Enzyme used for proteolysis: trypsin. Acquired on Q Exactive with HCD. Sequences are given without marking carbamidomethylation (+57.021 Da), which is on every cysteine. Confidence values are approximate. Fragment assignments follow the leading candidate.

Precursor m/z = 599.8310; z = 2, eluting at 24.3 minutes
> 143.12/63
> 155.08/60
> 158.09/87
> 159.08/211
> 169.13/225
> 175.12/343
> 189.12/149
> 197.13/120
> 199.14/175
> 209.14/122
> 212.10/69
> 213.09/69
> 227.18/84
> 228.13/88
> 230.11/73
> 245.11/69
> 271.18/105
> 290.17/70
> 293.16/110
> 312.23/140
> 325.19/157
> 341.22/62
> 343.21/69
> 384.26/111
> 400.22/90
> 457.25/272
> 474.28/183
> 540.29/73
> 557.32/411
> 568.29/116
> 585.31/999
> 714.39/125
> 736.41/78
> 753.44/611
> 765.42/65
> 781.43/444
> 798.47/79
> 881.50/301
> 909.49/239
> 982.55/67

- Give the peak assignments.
  189.12 y2 +GL, 290.17 y3 +T, 343.21 b3 +RSV, 457.25 b4 +N, 585.31 b5 +Q, 293.16 b5 2+, 781.43 b7 +PV, 909.49 b8 +Q, 400.22 y4-H2O, 568.29 b5-NH3, 557.32 a5, 753.44 a7, 881.50 a8, 325.19 internal-QPV

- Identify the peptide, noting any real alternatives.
  1. RSVNQPVQTGL: 0.99

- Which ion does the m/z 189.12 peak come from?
  The m/z 189.12 peak is y2, meaning the last 2 residues (GL), charge 1+.